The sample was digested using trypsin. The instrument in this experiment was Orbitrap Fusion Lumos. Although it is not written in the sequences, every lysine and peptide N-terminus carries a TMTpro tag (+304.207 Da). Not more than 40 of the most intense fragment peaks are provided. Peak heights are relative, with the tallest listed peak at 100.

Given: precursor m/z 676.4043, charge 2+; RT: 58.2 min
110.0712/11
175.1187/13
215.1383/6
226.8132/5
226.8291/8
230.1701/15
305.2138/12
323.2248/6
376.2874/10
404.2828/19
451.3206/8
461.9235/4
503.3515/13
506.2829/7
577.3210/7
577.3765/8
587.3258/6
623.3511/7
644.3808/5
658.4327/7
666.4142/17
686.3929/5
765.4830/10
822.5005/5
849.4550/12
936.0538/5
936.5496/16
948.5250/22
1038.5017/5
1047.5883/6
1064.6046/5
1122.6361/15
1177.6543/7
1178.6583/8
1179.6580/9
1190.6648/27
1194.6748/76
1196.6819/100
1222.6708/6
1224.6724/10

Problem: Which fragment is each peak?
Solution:
175.1187: y1 +R
587.3258: y5
686.3929: y6 +V
849.4550: y7 +Y
948.5250: y8 +V
404.2828: b1 +V
503.3515: b2 +V
666.4142: b3 +Y
765.4830: b4 +V
822.5005: b5 +G
936.5496: b6 +N
1064.6046: b7 +Q
1047.5883: b7-NH3
376.2874: a1
305.2138: tag ion

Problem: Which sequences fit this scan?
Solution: VVYVGNQLR
Match confidence: 0.99

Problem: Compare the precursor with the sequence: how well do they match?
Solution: We calculate m/z 676.4045, so the error is -0.3 ppm.

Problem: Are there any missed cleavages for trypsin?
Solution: None.

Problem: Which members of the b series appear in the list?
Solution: b1, b2, b3, b4, b5, b6 and b7.

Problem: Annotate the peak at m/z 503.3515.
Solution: m/z 503.3515 represents b2, namely the first 2 residues (VV), charge 1+.